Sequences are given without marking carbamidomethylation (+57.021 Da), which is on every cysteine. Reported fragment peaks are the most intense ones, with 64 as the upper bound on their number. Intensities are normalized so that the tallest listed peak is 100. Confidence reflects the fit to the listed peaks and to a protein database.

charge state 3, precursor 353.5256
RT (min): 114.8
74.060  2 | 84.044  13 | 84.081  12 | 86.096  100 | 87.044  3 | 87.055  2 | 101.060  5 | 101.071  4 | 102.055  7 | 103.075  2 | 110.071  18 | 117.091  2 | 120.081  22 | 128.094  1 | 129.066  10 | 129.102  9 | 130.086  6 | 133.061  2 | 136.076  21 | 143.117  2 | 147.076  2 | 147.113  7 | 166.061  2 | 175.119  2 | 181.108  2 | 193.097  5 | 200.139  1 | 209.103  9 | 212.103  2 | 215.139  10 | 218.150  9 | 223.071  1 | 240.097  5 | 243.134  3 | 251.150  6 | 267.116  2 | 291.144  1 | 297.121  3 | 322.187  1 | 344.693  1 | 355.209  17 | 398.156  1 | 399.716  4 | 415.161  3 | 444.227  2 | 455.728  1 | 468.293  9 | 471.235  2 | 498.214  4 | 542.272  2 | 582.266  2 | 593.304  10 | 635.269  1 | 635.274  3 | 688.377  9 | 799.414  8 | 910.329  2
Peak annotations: 147.113 y1 | 74.060 y1²⁺ | 218.150 y2 | 355.209 y3 | 468.293 y4 | 688.377 y6 | 344.693 y6²⁺ | 243.134 b2 | 129.102 y1-H2O | 130.086 y1-NH3 | 200.139 y2-H2O | 799.414 y7-NH3 | 215.139 a2 | 181.108 internal HA-CO | 209.103 internal HA | 251.150 internal IH | 322.187 internal IHA | 471.235 internal GYIH | 84.044 imm. E-H2O | 84.081 imm. K-NH3 | 86.096 imm. L/I | 101.071 imm. Q | 102.055 imm. E | 110.071 imm. H | 136.076 imm. Y
Suggested sequence: IEQGYIHAK
P(correct): 0.99
Mass error: -0.6 ppm | Backbone bonds with an ion: 6 of 8 | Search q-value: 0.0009 | Source protein: UDP-N-acetylglucosamine 1-carboxyvinyltransferase (murA, P56189) | Position in protein: 140-148 | Species: Helicobacter pylori | Neutral mass: 1057.555 Da

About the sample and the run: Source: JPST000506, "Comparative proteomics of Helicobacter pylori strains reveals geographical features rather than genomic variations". Conditions of this sample: organism: Helicobacter pylori. The protein sample was treated with trypsin for digestion.